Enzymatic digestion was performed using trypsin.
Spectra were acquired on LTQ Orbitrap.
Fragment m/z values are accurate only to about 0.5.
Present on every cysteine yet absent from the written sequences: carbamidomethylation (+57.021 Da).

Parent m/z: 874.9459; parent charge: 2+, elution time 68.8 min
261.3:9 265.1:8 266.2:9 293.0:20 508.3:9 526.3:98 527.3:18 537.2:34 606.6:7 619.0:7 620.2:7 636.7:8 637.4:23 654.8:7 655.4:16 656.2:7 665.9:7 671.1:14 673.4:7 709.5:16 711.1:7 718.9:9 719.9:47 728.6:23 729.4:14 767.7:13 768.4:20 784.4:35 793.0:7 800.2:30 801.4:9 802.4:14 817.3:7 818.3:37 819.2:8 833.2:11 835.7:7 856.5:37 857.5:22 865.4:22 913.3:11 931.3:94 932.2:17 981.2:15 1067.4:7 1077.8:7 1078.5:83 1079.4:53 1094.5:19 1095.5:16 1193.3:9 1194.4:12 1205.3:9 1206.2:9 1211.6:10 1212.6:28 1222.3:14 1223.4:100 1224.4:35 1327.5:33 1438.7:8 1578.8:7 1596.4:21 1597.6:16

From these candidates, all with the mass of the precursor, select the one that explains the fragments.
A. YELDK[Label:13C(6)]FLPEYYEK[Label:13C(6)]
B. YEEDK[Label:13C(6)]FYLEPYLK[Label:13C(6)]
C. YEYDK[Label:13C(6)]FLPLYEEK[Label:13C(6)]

B - YEEDK[Label:13C(6)]FYLEPYLK[Label:13C(6)]. Matched b and y ions stand at 7 for A, 19 for B and 5 for C.

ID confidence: 0.99
Fragment assignments:
  265.1 a2
  266.2 y2
  293.0 b2
  508.3 y4-18
  526.3 y4
  527.3 y4 isotope
  537.2 b4
  655.4 y5
  671.1 b5
  719.9 y11-18(2+)
  768.4 y6
  784.4 y12-18(2+)
  800.2 b6-18
  801.4 b6-18 isotope
  818.3 b6
  819.2 b6 isotope
  913.3 y7-18
  931.3 y7
  932.2 y7 isotope
  981.2 b7
  1078.5 y8
  1079.4 y8 isotope
  1094.5 b8
  1095.5 b8 isotope
  1205.3 b9-18
  1212.6 y9
  1223.4 b9
  1224.4 b9 isotope
  1327.5 y10
  1438.7 y11-18
  1578.8 b12-18
  1596.4 b12
  1597.6 b12 isotope